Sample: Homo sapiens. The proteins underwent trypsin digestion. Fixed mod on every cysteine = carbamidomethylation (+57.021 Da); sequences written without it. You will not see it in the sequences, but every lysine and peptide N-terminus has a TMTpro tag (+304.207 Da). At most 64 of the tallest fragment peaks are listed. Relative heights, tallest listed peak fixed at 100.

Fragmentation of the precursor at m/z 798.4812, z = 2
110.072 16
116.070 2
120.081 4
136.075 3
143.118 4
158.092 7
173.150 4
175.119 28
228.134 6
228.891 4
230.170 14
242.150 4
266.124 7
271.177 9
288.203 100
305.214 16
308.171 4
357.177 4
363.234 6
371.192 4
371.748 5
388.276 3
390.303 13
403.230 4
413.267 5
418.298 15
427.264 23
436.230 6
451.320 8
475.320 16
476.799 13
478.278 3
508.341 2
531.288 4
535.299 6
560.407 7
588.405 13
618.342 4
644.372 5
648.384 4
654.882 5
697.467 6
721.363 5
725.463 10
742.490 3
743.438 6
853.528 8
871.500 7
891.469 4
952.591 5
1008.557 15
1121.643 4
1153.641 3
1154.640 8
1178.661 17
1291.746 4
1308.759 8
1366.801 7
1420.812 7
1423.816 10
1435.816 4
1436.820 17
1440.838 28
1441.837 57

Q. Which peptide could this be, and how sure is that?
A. LGLHQVLQDLR, 99%

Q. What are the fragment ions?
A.
mz,ion
175.119,y1
288.203,y2
403.230,y3
531.288,y4
644.372,y5
743.438,y6
871.500,y7
1008.557,y8
1121.643,y9
1178.661,y10
418.298,b1
475.320,b2
588.405,b3
725.463,b4
853.528,b5
427.264,b5++
952.591,b6
476.799,b6++
1308.759,b9
654.882,b9++
158.092,y1-NH3
271.177,y2-NH3
390.303,a1
560.407,a3
697.467,a4
228.134,int QV
242.150,int LQ
266.124,int HQ
308.171,int GLH
357.177,int LQD
436.230,int GLHQ
478.278,int LHQV
110.072,Imm-H
305.214,intact tag

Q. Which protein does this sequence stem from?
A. Protein diaphanous homolog 1 (DIAPH1, O60610), residues 341 to 351.